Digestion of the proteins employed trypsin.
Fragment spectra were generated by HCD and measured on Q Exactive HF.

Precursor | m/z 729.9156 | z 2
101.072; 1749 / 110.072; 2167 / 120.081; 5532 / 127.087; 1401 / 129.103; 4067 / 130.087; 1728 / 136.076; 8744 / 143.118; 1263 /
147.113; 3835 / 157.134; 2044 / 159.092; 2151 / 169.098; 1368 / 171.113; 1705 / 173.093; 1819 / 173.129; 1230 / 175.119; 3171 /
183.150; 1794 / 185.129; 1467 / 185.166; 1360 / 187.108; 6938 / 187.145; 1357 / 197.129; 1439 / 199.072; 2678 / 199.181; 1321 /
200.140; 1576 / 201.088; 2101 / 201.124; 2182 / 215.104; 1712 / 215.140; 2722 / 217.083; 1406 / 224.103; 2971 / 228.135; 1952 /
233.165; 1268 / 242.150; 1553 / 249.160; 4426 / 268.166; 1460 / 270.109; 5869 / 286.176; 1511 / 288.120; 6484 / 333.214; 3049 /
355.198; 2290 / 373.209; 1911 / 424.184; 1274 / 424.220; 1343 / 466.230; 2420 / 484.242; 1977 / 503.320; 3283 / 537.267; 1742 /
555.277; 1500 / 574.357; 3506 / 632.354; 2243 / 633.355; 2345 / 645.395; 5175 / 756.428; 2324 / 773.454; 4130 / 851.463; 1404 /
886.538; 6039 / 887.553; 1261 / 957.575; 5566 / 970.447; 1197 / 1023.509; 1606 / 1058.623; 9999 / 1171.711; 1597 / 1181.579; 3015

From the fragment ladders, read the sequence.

The precursor at m/z 729.9156, charge 2+, has a neutral mass of 1457.817 Da.

Beginning at water plus a proton (19.018), read the y ions from the C-terminus:
y1 147.113: +128.095 = K
y3 333.214: +186.101 = a gap, perhaps S + V
y5 503.320: +170.106 = a gap, perhaps A + V, or G + L/I
y6 574.357: +71.037 = A
y7 645.395: +71.038 = A
y8 773.454: +128.059 = Q
y9 886.538: +113.084 = L/I
y10 957.575: +71.037 = A
y11 1058.623: +101.048 = T
y12 1171.711: +113.088 = L/I
Difference between MH+ and the last y ion: 287.11 = a gap, perhaps T + W

Take a proton (1.007) as the start and read the b series from the N-terminus:
b2 217.083: +216.076 = a gap, perhaps C + L/I, or D + T, or E + S
b3 288.120: +71.037 = A

Combined: [216.076 Da]ALTALQAA[170.106 Da][186.101 Da]K. These steps give only the mass of each gap. Read L as L or I.

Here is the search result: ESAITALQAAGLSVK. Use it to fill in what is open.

216.076: ES, 216.075 by calculation
170.106: GL, 170.106 by calculation
186.101: SV, 186.100 by calculation
Total: 1457.809 Da calculated, 1457.817 Da from the precursor.

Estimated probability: 0.99
Matched peaks:
immonium Q 101.07
y1-H2O+ 129.10
y1-NH3+ 130.09
internal GL-CO 143.12
y1+ 147.11
internal AI-CO 157.13
internal SV-H2O 169.10
internal GL 171.11
internal TA 173.09
internal LS-CO 173.13
internal AI 185.13
internal SV 187.11
internal IT-CO 187.15
internal IT-H2O 197.13
b2-H2O+ 199.07
internal LS 201.12
internal IT 215.14
b2+ 217.08
internal LQ 242.15
internal AIT-H2O 268.17
b3-H2O+ 270.11
internal AIT 286.18
b3+ 288.12
y3+ 333.21
internal SAIT 373.21
b5-H2O+ 484.24
y5+ 503.32
b6-H2O+ 555.28
y6+ 574.36
y7+ 645.40
y8-NH3+ 756.43
y8+ 773.45
y9+ 886.54
y10+ 957.58
y11+ 1058.62
y12+ 1171.71